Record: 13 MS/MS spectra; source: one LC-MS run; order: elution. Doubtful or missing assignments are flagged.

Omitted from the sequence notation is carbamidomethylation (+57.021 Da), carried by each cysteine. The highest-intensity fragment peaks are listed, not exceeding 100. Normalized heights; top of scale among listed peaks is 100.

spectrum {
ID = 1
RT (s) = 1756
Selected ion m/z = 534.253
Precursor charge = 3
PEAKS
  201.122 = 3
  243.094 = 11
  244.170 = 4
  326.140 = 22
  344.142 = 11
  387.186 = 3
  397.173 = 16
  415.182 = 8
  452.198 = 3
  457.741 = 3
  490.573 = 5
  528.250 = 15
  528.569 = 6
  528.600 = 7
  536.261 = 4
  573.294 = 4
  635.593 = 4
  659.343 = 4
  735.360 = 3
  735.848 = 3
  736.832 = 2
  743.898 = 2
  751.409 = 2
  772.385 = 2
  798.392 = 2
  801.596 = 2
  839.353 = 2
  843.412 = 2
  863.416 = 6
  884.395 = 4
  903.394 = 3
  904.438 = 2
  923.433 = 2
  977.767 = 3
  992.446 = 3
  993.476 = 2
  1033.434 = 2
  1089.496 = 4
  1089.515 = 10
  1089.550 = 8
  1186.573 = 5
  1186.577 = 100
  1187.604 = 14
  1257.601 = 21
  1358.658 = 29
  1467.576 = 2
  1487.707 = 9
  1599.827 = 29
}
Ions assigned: b2 (243.094); b3-H2O (326.140); b3 (344.142); a4 (387.186); b4-H2O (397.173); b4 (415.182); parent-H2O+++ (528.250); parent-NH3+++ (528.569); y9-H2O++ (536.261); y13-H2O++ (735.360); y13-NH3++ (735.848); y7 (863.416); y8 (992.446); y9 (1089.515); y10 (1186.573); y11 (1257.601); y12 (1358.658); y13 (1487.707)
Potential peptides:
1. (ac)-AETAPPETDKSEQR, probability 0.99
Calculated monoisotopic mass: 1599.7376 Da; Matched intensity: 44%; Cleavages seen: 7 of 13; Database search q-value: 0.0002

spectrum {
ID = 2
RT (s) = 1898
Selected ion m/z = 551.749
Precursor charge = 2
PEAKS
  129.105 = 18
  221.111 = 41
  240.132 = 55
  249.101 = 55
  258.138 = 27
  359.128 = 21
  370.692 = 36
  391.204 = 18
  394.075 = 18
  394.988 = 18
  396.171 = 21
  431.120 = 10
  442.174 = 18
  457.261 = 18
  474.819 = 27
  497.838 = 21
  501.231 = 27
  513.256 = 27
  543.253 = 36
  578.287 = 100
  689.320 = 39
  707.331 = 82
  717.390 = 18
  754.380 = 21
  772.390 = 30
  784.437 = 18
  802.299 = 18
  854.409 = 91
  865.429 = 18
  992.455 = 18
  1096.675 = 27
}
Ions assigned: b2 (249.101); b3 (396.171); y8 (854.409)
Potential peptides:
1. (pyro)-QHFESTASGR, probability 0.90
Calculated monoisotopic mass: 1101.4839 Da; Matched intensity: 17%; Cleavages seen: 2 of 9; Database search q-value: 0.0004

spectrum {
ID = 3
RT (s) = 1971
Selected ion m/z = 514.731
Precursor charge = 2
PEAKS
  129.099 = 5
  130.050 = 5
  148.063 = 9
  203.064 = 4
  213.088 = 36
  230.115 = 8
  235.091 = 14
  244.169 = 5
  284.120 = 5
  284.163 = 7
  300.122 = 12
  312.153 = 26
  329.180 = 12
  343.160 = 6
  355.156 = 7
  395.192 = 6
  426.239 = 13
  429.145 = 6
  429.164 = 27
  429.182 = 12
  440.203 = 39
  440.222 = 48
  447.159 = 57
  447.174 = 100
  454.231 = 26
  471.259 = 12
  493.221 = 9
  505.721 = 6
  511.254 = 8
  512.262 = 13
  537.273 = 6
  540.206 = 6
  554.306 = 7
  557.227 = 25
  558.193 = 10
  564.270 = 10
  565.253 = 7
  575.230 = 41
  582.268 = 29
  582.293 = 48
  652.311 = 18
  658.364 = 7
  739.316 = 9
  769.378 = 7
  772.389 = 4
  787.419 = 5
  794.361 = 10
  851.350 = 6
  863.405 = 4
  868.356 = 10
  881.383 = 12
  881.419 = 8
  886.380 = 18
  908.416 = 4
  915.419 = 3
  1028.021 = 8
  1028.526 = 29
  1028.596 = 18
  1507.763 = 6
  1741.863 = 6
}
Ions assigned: y1-H2O (130.050); y1 (148.063); int. PD (213.088); y2 (235.091); int. PDS (300.122); int. PDV (312.153); int. DVQ (343.160); b4 (355.156); y4-H2O (429.164); y4 (447.174); b5 (454.231); parent-H2O++ (505.721); y5-H2O (557.227); b6-H2O (564.270); b6-NH3 (565.253); y5 (575.230); b6 (582.293); b8 (794.361); b9-H2O (863.405); y8-H2O (868.356); b9 (881.383); y8 (886.380)
Potential peptides:
1. AAPDVQPDSE, probability 0.99
Calculated monoisotopic mass: 1027.4458 Da; Matched intensity: 50%; Cleavages seen: 6 of 9; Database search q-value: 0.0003

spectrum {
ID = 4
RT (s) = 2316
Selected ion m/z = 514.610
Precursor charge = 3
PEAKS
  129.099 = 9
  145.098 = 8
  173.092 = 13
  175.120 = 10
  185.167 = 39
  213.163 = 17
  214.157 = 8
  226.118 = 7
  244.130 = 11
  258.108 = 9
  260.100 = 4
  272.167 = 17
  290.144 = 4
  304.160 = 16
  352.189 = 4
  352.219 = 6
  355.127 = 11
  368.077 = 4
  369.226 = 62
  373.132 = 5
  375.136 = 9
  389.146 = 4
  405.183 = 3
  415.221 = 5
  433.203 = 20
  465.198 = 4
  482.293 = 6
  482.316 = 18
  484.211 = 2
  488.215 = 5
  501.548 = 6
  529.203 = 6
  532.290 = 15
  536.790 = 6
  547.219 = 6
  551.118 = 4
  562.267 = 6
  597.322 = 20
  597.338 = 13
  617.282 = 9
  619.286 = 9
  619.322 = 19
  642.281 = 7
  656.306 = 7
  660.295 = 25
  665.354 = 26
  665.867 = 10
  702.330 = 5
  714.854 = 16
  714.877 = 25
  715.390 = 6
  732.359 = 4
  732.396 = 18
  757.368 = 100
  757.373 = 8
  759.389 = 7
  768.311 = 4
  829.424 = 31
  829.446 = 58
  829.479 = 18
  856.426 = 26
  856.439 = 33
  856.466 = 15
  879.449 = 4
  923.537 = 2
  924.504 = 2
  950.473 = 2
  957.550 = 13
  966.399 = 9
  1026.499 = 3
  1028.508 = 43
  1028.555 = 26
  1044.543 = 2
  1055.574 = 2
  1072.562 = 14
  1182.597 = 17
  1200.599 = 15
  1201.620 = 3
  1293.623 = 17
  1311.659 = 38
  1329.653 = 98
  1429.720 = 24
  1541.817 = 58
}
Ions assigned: y1 (175.120); a2 (185.167); b2 (213.163); y2 (304.160); y7++ (415.221); y3 (433.203); y9++ (536.790); y12++ (714.877); y6 (732.396); y7 (829.446); b8 (923.537); y8 (957.550); y9 (1072.562); y10-H2O (1182.597); y10 (1200.599); y11-H2O (1311.659); y11 (1329.653); parent (1541.817)
Potential peptides:
1. IVEQDKPLSVEER, probability 0.99
Calculated monoisotopic mass: 1540.8097 Da; Matched intensity: 36%; Cleavages seen: 11 of 12; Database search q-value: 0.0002

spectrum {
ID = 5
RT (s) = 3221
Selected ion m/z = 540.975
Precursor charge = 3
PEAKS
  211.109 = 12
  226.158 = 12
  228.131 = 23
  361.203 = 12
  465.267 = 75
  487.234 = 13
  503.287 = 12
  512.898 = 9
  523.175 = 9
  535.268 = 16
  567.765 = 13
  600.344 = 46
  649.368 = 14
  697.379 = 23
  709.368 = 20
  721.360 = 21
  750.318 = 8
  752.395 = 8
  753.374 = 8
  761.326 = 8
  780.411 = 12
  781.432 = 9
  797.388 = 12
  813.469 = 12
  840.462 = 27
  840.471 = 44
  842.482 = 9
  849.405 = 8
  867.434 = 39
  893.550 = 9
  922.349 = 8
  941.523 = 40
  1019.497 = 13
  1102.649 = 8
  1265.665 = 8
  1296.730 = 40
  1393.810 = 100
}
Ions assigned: b2-NH3 (211.109); b2 (228.131); y14+++ (465.267); y10++ (503.287); y12++ (600.344); y8 (780.411); y13 (1296.730); y14 (1393.810)
Potential peptides:
1. LNPPPPKPAGASFSIK, probability 0.90
Calculated monoisotopic mass: 1619.9035 Da; Matched intensity: 42%; Cleavages seen: 5 of 15; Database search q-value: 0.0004

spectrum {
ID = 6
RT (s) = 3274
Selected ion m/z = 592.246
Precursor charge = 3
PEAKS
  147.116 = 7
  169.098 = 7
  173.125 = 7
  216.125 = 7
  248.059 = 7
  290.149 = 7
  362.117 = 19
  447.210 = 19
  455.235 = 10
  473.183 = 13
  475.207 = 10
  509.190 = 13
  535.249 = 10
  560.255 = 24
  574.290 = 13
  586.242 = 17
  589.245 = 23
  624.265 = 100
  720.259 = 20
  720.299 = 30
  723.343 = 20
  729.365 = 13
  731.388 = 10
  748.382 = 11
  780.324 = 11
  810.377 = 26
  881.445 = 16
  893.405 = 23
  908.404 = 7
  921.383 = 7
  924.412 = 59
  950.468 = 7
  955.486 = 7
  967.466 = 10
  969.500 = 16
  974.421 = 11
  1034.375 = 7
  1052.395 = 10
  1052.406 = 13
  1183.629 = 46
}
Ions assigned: y1 (147.116); b3 (362.117); b4 (475.207); parent-H2O+++ (586.242); b5 (589.245); y5 (624.265); b6 (720.299); y6 (723.343); y7 (810.377); y8 (924.412); b9-H2O (1034.375); b9 (1052.395)
Potential peptides:
1. SCNLNMMNSVSQDM(ox)K, probability 0.90
Calculated monoisotopic mass: 1773.7154 Da; Matched intensity: 47%; Cleavages seen: 9 of 14; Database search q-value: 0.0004

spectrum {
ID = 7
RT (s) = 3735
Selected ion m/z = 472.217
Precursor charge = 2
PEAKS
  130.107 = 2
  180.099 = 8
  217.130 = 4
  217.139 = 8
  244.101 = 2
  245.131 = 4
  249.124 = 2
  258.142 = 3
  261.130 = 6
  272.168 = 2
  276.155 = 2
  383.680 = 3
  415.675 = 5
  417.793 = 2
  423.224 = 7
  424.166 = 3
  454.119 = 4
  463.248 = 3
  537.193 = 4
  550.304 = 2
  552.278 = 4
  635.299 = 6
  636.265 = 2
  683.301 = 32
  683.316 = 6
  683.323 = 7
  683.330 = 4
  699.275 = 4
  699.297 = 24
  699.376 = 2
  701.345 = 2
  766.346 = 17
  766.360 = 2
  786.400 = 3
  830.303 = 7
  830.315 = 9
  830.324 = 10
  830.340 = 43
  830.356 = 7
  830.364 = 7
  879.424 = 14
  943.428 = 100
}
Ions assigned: y2-H2O (258.142); b2 (261.130); y2 (276.155); y6++ (415.675); y3 (423.224); y5 (683.301); y6-CH4SO (766.346); y6 (830.340); parent (943.428)
Potential peptides:
1. IM(ox)MEFEK, probability 0.65
2. IMM(ox)EFEK, probability 0.30

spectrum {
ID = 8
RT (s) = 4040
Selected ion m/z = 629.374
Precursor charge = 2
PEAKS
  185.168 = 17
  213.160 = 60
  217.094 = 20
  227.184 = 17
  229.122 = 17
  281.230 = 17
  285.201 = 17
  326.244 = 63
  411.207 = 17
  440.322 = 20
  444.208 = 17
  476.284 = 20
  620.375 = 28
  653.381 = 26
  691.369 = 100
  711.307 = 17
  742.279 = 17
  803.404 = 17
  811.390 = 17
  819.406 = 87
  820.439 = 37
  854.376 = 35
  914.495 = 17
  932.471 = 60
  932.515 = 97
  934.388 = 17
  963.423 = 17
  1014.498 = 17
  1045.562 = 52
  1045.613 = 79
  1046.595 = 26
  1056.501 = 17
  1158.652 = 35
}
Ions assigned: a2 (185.168); b2 (213.160); b3 (326.244); parent-H2O++ (620.375); y7 (691.369); y8 (819.406); y9-H2O (914.495); y9 (932.515); y11 (1158.652)
Potential peptides:
1. VLIIQTGGTIDK, probability 0.90
Calculated monoisotopic mass: 1256.7340 Da; Matched intensity: 45%; Cleavages seen: 5 of 11; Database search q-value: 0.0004

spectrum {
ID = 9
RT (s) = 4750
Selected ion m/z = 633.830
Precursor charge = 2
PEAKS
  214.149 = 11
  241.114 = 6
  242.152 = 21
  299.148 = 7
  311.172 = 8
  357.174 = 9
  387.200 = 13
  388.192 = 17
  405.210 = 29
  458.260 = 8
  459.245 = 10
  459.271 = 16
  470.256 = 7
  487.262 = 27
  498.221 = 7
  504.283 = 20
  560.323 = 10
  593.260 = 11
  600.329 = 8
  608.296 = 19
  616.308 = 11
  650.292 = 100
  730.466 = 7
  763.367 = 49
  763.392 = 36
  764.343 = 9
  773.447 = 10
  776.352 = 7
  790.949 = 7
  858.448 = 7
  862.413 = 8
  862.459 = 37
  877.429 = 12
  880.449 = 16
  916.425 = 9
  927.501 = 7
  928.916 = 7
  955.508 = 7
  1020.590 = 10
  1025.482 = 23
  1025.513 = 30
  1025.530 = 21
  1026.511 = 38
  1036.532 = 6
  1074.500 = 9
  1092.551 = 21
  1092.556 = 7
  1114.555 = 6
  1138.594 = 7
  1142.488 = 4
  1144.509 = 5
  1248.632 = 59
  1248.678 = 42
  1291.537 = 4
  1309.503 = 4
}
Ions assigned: b2 (242.152); b3-H2O (387.200); b3-NH3 (388.192); b3 (405.210); b4-NH3 (487.262); b4 (504.283); y5 (593.260); b5-NH3 (600.329); y6 (650.292); y7 (763.367); y8 (862.459); y9 (1025.513); y9 isotope (1026.511); b10 (1092.551); y10 (1138.594)
Potential peptides:
1. QLYVLGTEGMR, probability 0.99
Calculated monoisotopic mass: 1265.6438 Da; Matched intensity: 47%; Cleavages seen: 7 of 10; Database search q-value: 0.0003

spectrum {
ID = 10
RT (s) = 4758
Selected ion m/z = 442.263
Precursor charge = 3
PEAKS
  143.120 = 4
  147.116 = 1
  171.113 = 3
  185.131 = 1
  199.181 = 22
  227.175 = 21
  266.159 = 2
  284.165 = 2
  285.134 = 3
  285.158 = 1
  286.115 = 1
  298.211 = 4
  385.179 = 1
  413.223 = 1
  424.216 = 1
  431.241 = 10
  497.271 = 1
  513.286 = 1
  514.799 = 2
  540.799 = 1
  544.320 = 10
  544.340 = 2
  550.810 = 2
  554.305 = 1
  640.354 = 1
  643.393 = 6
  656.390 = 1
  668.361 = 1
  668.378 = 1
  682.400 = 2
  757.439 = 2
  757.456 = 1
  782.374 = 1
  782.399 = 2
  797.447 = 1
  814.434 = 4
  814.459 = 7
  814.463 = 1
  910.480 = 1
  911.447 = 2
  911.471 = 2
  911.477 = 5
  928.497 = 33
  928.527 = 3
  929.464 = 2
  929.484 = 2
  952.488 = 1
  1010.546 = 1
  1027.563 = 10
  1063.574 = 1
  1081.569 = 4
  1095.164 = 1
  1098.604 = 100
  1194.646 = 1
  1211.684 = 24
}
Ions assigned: int. AV-CO (143.120); y1 (147.116); int. AV (171.113); a2 (199.181); b2 (227.175); y2-H2O (266.159); int. FH (285.134); int. AVN (285.158); int. NGN (286.115); b3 (298.211); y3 (431.241); y4 (544.320); y5 (643.393); b7 (682.400); y6 (757.439); y7 (814.459); y8-NH3 (911.471); y8 (928.497); y9-NH3 (1010.546); y9 (1027.563); y10-NH3 (1081.569); y10 (1098.604); y11-NH3 (1194.646); y11 (1211.684)
Potential peptides:
1. LLAVNGNVIFHK, probability 0.99
Calculated monoisotopic mass: 1323.7663 Da; Matched intensity: 84%; Cleavages seen: 10 of 11; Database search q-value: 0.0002

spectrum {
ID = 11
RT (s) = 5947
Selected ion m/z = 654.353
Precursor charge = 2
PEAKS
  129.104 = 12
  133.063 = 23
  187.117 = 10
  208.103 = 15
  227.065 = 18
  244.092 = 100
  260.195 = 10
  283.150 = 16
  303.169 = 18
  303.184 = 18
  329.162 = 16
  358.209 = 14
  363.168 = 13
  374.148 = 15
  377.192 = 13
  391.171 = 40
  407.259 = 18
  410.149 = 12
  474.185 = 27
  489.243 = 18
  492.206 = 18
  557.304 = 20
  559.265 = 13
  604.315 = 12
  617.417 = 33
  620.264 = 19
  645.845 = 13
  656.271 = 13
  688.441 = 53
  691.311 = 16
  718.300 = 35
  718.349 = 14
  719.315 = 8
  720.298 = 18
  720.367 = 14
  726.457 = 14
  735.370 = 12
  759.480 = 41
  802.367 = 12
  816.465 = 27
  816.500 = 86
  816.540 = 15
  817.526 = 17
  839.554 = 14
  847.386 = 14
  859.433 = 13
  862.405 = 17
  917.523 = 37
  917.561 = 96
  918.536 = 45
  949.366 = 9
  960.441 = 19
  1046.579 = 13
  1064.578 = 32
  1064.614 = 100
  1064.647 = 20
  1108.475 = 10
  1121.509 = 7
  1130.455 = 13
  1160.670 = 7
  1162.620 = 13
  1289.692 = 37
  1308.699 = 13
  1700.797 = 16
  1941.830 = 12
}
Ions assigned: b2-NH3 (227.065); b2 (244.092); y2 (260.195); a3 (363.168); y3 (407.259); b4 (492.206); b6 (620.264); parent-NH3++ (645.845); y6 (688.441); b7 (691.311); y7 (759.480); y8 (816.500); y9 (917.561); y10 (1064.614)
Potential peptides:
1. DQFTGAAPIFIK, probability 0.99
Calculated monoisotopic mass: 1306.6921 Da; Matched intensity: 40%; Cleavages seen: 8 of 11; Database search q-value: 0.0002

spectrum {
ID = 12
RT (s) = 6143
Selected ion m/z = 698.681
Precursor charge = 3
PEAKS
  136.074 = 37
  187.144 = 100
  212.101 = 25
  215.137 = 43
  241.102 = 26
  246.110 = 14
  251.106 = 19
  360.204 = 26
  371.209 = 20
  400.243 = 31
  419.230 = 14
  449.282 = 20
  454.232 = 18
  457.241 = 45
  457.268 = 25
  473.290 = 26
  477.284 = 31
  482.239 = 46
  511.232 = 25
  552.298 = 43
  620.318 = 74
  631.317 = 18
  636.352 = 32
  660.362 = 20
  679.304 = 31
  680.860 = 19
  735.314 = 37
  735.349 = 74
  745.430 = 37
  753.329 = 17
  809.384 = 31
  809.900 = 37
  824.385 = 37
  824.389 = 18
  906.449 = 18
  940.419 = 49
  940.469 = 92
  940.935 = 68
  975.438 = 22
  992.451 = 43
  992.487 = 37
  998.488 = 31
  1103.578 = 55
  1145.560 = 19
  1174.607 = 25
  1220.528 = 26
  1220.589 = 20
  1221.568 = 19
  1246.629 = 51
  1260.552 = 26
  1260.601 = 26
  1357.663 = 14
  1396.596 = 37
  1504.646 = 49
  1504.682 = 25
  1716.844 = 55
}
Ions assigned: Y immonium (136.074); a2 (187.144); b2 (215.137); y6 (620.318); y13++ (679.304); y7 (735.349); y15++ (809.384); y17++ (940.469); b11 (1246.629); y14 (1504.682); y16 (1716.844)
Potential peptides:
1. TLYVIFHGEEGLDYGGPAR, probability 0.90
Calculated monoisotopic mass: 2093.0218 Da; Matched intensity: 32%; Cleavages seen: 8 of 18; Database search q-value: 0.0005

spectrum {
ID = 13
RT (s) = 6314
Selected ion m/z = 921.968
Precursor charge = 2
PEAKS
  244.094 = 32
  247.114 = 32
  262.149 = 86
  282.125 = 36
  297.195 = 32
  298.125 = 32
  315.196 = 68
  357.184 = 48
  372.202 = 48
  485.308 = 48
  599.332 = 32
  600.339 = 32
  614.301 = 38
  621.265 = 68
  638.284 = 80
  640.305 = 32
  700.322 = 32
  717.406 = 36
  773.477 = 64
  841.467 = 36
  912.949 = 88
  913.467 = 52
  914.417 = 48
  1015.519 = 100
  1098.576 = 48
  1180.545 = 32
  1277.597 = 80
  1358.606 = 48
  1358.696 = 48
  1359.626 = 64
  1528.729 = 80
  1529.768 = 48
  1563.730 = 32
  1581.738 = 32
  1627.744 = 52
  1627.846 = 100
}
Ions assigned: y2 (262.149); b3-H2O (297.195); b3 (315.196); b5 (485.308); b6 (600.339); y5-NH3 (621.265); y5 (638.284); parent-H2O++ (912.949); parent-NH3++ (913.467); y7 (914.417); y11 (1358.606); y13 (1528.729); b14-H2O (1563.730)
Potential peptides:
1. SKVGLDDLTYINFDSR, probability 0.90
Calculated monoisotopic mass: 1841.9159 Da; Matched intensity: 41%; Cleavages seen: 6 of 15; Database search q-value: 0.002

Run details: The sample was prepared from Fasciola hepatica. Conditions of this sample: material: extracellular vesicles from excretory-secretory products; time: adult stage, 5 h culture; extract: gravity flow dialysis isolation. Proteins were cut into peptides with trypsin.